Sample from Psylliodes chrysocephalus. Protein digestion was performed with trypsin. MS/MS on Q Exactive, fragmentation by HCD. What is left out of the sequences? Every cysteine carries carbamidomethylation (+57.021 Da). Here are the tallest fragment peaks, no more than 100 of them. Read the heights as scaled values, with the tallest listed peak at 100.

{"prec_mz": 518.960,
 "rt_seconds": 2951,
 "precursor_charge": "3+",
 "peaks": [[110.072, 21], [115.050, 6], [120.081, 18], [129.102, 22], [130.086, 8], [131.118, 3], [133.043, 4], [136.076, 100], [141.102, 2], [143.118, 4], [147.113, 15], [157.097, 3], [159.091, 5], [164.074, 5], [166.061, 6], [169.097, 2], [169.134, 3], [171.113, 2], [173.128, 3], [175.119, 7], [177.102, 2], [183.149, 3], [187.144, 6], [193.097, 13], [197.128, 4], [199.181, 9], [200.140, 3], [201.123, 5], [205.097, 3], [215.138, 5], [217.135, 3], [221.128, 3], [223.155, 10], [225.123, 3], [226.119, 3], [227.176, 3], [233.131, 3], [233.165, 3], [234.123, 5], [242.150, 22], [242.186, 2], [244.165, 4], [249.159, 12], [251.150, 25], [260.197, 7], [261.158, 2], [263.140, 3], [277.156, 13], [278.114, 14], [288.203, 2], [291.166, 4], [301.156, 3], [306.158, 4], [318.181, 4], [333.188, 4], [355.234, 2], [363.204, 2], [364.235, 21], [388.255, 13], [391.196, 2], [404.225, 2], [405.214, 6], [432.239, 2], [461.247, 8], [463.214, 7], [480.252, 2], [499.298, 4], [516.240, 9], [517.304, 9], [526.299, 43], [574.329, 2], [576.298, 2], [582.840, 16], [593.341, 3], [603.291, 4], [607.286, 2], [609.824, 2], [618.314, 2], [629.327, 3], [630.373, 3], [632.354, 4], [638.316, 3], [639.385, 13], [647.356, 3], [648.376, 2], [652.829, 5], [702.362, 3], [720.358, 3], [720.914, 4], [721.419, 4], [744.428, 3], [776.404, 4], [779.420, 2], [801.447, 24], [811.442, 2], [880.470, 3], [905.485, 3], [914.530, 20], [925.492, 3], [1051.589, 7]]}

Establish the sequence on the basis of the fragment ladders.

The precursor ion (m/z 518.960, charge 3+) has a neutral mass of 1553.858 Da.

Series: y; read from: C-terminus; start: water plus a proton (19.018):
y1 147.113: +128.095 = K
y2 260.197: +113.084 = L/I
y ion 388.255: +128.058 = a gap, perhaps Q, or A + G
y ion 744.428: +356.173 = an unread stretch
y ion 801.447: +57.019 = G
y ion 914.530: +113.083 = L/I
y ion 1051.589: +137.059 = H
From the final y ion to the whole peptide (MH+): 503.28 = an unread stretch

Series: b; read from: N-terminus; start: a proton (1.007):
b ion 115.050: +114.043 = perhaps N, or G + G
b ion 278.114: +163.064 = Y
b ion 391.196: +113.082 = L/I
b ion 811.442: +420.246 = an unread stretch
b ion 925.492: +114.050 = N

From b 391.196, y 1051.589 and the neutral mass: 113.09 = L/I
From b 925.492, y 388.255 and the neutral mass: 242.13 = a gap, perhaps E + L/I, or K + N

Result: [114.043]YLLHLGN[242.13][128.058]LK, incomplete where a mass is shown. L = Leu or Ile.

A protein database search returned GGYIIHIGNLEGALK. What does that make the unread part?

114.043 = GG (calculated 114.043)
242.13 = LE (calculated 242.127)
128.058 = GA (calculated 128.059)
Peptide mass: 1553.857 Da (calculated).

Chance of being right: 0.99
Interpreted peaks: immonium Y 136.076 | y10++ 526.299 | IH internal 251.150 | y8 801.447 | GAL internal 242.150 | y1-H2O 129.102 | immonium H 110.072 | IIH internal 364.235 | y9 914.530 | y11++ 582.840 | y1 147.113 | b3 278.114 | YI internal 277.156 | y12++ 639.385 | y4 388.255 | YI-CO internal 249.159 | IH-CO internal 223.155 | II-CO internal 199.181 | y1-NH3 130.086 | y2 260.197 | y10 1051.589 | b2 115.050 | y13++ 13C 721.419 | IG-CO internal 143.118 | y13++ 720.914 | y7 744.428 | b9 925.492 | II internal 227.176 | y11-NH3++ 574.329 | b8 811.442 | a4 363.204 | IG internal 171.113 | y2-H2O 242.186 | b4 391.196